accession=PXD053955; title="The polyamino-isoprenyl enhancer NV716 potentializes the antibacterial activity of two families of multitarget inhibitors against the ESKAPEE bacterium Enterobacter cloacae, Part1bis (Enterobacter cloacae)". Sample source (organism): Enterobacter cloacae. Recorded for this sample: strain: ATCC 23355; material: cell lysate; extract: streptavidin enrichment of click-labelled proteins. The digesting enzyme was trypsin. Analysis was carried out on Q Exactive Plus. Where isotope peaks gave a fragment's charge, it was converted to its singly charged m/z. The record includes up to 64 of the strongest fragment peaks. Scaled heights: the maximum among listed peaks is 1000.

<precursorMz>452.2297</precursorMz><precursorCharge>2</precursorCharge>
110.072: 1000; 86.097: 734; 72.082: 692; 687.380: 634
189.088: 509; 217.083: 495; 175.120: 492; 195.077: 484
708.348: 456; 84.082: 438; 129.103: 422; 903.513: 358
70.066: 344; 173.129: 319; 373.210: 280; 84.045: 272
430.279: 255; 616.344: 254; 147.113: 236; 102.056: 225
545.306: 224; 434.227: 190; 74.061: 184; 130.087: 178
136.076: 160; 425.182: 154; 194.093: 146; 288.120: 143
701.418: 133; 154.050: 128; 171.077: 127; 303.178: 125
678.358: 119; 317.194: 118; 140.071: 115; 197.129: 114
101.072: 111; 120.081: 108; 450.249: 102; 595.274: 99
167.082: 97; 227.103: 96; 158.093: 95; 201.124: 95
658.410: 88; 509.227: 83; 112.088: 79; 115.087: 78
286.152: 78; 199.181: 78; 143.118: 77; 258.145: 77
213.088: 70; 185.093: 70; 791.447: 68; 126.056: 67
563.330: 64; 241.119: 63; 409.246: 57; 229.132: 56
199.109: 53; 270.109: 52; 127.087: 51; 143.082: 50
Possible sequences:
1. SEAADLAAR	50%
2. SEAADIAAR	50%
Peaks accounted for, assuming the first: 84.05 (imm(E-18)), 86.10 (imm(L/I)), 102.06 (imm(E)), 112.09 (imm(R-17)), 158.09 (y1-17), 175.12 (y1), 189.09 (a2), 217.08 (b2), 229.13 (y2-17), 270.11 (b3-18), 288.12 (b3), 317.19 (y3), 430.28 (y4), 545.31 (y5), 616.34 (y6), 687.38 (y7)